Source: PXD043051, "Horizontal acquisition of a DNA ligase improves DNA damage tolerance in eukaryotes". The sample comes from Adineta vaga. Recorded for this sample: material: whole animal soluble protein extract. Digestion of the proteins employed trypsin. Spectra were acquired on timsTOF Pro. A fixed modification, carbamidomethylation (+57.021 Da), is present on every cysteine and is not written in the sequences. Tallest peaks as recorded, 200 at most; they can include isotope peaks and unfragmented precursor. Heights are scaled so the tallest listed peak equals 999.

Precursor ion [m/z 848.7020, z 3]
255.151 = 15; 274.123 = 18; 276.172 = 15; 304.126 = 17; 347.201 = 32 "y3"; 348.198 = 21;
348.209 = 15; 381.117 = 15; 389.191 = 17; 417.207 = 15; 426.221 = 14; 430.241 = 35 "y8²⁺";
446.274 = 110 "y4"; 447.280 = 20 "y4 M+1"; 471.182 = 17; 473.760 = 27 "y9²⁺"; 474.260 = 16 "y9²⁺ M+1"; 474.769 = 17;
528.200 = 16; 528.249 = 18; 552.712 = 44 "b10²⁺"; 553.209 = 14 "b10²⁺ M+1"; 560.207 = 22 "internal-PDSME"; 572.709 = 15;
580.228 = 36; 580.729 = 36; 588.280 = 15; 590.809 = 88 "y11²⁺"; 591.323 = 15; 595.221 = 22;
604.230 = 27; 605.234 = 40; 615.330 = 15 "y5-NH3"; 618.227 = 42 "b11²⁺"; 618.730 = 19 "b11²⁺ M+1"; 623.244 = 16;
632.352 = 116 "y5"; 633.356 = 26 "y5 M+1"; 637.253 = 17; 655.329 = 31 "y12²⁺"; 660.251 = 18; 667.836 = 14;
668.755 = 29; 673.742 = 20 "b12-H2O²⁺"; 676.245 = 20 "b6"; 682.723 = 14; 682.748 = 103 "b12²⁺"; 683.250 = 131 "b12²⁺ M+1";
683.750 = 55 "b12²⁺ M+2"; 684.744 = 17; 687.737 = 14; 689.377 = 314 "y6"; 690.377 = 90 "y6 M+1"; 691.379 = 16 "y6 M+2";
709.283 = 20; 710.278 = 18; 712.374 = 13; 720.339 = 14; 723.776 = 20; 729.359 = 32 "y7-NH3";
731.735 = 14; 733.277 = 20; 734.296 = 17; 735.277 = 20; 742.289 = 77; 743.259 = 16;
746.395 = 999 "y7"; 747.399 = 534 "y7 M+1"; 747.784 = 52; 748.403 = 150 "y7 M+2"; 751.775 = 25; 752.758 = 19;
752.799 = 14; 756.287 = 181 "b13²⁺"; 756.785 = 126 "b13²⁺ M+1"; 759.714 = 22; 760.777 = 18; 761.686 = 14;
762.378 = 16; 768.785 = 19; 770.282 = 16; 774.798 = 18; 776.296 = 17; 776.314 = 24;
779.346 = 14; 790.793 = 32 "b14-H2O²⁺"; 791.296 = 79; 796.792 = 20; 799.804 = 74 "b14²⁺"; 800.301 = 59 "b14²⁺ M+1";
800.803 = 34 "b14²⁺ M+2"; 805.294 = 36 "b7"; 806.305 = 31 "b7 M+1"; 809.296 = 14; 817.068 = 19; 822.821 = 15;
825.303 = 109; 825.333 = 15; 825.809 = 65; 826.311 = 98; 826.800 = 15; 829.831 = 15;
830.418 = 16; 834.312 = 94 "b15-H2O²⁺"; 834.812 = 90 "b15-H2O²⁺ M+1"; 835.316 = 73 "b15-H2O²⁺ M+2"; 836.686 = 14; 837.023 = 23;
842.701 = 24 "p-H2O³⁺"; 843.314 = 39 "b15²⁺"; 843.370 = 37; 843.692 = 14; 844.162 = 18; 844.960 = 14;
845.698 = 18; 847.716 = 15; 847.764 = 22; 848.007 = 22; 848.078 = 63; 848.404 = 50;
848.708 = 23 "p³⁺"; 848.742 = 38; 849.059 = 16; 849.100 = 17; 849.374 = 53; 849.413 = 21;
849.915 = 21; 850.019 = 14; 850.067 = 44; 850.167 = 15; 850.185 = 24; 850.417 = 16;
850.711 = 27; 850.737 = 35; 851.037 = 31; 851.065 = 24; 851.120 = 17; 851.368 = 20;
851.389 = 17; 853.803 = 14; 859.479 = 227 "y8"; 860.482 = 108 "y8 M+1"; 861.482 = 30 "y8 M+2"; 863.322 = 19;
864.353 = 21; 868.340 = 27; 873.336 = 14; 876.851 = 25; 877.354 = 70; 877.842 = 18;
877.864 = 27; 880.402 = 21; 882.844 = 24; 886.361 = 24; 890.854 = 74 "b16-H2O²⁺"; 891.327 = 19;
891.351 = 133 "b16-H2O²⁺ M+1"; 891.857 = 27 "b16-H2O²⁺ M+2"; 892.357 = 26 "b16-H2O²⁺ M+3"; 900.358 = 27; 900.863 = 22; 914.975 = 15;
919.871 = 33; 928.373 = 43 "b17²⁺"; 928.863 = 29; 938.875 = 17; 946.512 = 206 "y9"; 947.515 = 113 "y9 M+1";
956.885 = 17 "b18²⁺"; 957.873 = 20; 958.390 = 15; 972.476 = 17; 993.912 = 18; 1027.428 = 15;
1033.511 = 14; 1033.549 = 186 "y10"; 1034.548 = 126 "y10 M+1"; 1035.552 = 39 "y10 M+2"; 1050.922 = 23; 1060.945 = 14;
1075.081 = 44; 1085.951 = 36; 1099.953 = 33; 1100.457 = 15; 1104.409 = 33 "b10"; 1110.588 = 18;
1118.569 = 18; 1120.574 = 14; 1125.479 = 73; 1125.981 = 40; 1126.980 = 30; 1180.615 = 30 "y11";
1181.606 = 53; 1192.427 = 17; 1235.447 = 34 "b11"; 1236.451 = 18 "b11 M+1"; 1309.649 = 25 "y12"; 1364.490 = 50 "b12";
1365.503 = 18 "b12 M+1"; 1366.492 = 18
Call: GYCTGHEPDSMEFSSLGGWVATR (0.99)
Precursor mass error: -0.2 ppm
Matched intensity: 62%
Residues the ladder does not order: G1-H6, P8-S10, A21-R23